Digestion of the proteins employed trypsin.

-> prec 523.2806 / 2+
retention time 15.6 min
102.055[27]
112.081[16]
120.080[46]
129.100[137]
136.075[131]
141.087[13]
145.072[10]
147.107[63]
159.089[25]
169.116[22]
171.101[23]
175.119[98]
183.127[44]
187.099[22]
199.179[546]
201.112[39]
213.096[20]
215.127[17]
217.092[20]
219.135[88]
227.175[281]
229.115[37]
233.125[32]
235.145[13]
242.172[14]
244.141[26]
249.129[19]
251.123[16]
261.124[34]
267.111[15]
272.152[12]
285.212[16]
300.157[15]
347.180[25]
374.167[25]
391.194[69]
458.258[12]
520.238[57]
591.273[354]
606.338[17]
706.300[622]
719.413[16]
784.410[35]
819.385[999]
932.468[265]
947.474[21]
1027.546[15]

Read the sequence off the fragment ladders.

The precursor at m/z 523.2806, charge 2+, has a neutral mass of 1044.547 Da.

The y series is read from the C-terminus and starts from water plus a proton (19.018):
y1 175.119: +156.101 = R
y3 391.194: +216.075 = a gap, perhaps C + L/I, or D + T, or E + S
y4 520.238: +129.044 = E
y5 591.273: +71.035 = A
y6 706.300: +115.027 = D
y7 819.385: +113.085 = L/I
y8 932.468: +113.083 = L/I
MH+ exceeds the last y ion by 113.09, corresponding to L/I

The steps fix LLLDAE{216.075}R, where a mass stands for residues that they leave open. Any L could be I.

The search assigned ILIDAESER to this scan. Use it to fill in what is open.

The gap of 216.075 is SE, calculated 216.075.
The peptide's calculated mass is 1044.545 Da.

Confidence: high
Matched peaks: 102.055 = immonium E, 175.119 = y1, 199.179 = a2, 227.175 = b2, 300.157 = int(IDA), 374.167 = y3-NH3, 391.194 = y3, 520.238 = y4, 591.273 = y5, 706.300 = y6, 819.385 = y7, 932.468 = y8